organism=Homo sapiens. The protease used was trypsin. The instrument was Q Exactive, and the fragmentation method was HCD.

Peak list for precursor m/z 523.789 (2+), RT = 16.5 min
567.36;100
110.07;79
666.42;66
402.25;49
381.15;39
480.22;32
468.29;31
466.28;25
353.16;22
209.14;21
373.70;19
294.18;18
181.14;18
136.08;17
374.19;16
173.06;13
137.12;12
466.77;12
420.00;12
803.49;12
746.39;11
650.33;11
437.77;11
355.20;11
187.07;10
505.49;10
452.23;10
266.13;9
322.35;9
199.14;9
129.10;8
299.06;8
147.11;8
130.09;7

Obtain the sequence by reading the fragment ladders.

Since the precursor at m/z 523.789 has charge 2+, its neutral mass is 1045.563 Da.

y series, C-terminal end first, starting from the mass of water plus a proton (19.018):
y1 181.14: +162.12 = R(+6.02)
y3 355.20: +174.06 = tentatively A + C, or S + S, order unknown
y4 468.29: +113.09 = L/I
y5 567.36: +99.07 = V
y6 666.42: +99.06 = V
y7 803.49: +137.07 = H
Remainder from the last y ion to MH+: 243.08 = tentatively D + Q, or E + N, order unknown

b series from the N-terminal end, starting value H+ (1.007):
b2 173.06: +172.05 = tentatively D + G, order unknown
b4 381.15: +208.09 = tentatively A + H, order unknown
b5 480.22: +99.07 = V

From b 173.06, y 803.49 and the neutral mass: 71.03 = A

Sequence with mass gaps: {172.05}AHVVL{174.06}R[+6.0201]. Read L as L or I.

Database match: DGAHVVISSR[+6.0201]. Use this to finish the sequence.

172.05: DG, 172.048 by calculation
174.06: SS, 174.064 by calculation
The peptide's calculated mass is 1045.561 Da.

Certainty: almost certain, 99%
Explained peaks:
567.36 y5
110.07 H immonium
666.42 y6
402.25 y7++
381.15 b4
480.22 b5
468.29 y4
466.28 y9++
353.16 a4
181.14 y1
173.06 b2
803.49 y7
437.77 y8++
355.20 y3
266.13 int(GAH)
199.14 int(VV)